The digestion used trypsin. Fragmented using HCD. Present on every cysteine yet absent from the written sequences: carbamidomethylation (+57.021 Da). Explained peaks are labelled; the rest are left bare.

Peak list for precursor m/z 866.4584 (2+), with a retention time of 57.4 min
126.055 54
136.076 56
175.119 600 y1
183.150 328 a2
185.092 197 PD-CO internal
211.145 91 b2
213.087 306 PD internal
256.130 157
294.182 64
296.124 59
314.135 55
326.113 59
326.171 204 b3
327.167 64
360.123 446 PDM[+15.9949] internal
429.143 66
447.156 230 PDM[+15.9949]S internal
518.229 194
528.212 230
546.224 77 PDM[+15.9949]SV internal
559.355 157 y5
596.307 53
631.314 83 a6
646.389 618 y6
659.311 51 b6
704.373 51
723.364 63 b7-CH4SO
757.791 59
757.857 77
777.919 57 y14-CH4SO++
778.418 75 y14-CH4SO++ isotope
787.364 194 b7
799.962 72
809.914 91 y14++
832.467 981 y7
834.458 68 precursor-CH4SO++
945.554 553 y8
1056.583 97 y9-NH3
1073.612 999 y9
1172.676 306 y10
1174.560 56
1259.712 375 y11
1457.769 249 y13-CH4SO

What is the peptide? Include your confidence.
IPDM[+15.9949]SVQLWSSALLR
Match confidence: almost certain
Alternatives: n/a

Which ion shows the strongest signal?
m/z 1073.612 is assigned as y9, that is, the last 9 residues (QLWSSALLR), charge 1+.